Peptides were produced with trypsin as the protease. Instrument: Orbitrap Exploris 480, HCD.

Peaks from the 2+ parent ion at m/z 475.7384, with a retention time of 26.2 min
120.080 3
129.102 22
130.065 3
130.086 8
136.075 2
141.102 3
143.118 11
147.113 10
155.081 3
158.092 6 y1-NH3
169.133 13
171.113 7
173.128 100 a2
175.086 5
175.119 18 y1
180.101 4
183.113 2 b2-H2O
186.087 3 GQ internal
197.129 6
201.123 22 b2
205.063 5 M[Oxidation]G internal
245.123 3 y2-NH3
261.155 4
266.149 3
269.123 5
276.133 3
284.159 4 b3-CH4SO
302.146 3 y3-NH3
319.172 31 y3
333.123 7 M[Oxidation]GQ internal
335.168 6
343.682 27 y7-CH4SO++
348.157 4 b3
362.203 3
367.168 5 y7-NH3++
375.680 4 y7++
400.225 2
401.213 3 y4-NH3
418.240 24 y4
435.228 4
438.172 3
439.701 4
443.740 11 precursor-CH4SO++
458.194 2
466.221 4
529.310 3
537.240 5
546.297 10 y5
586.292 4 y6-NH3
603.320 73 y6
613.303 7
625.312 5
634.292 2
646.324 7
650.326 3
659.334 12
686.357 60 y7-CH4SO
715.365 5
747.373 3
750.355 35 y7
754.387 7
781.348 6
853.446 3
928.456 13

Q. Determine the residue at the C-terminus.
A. It is arginine (R).

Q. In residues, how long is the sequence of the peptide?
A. It contains 9 residues.

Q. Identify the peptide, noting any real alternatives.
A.
* SLM[Oxidation]GQVGSR [99%]

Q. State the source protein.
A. Conserved oligomeric Golgi complex subunit 1 (Mp_3g08300, A0AAF6AYM8), residues 1071 to 1079.

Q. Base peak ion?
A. The ion a2 accounts for m/z 173.128: the first 2 residues (SL), charge 1+, minus CO.